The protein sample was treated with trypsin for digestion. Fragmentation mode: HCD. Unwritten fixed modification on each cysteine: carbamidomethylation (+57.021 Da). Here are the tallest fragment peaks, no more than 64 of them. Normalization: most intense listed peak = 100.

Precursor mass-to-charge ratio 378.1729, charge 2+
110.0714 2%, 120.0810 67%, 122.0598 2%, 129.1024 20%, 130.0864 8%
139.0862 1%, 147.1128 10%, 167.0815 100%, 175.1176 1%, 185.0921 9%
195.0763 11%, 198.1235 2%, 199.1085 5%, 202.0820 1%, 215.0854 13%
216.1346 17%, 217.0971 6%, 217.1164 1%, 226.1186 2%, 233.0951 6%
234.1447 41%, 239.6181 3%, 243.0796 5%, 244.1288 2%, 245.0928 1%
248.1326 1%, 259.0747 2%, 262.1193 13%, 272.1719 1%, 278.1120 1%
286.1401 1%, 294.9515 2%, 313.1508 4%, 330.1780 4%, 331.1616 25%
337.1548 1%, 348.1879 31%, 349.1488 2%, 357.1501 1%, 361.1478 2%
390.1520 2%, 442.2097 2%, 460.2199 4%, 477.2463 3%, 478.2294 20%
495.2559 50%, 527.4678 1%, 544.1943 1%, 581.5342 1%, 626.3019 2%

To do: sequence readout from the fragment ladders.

At charge 2+, a precursor m/z of 378.1729 gives a neutral mass of 754.331 Da.

Stepping through the y ions from the C-terminus, beginning from water plus a proton (19.018):
y1 147.1128: +128.0950 = K
y2 234.1447: +87.0319 = S
y3 348.1879: +114.0432 = N
y4 495.2559: +147.0680 = F
y5 626.3019: +131.0460 = M
Interval from the last y ion to the full peptide (MH+): 129.04 = E

The sequence assigned to this spectrum is EMFNSK, and its computed mass is 754.332 Da.

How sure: 99%
Explained peaks: {"147.11": "y1 +K", "234.14": "y2 +S", "348.19": "y3 +N", "495.26": "y4 +F", "248.13": "y4²⁺", "626.30": "y5 +M", "129.10": "y1-H2O", "130.09": "y1-NH3", "216.13": "y2-H2O", "217.12": "y2-NH3", "330.18": "y3-H2O", "331.16": "y3-NH3", "477.25": "y4-H2O", "478.23": "y4-NH3", "239.62": "y4-NH3²⁺", "243.08": "b2-H2O", "390.15": "b3-H2O", "233.10": "a2", "202.08": "int(NS)", "262.12": "int(FN)", "349.15": "int(FNS)", "120.08": "immonium F"}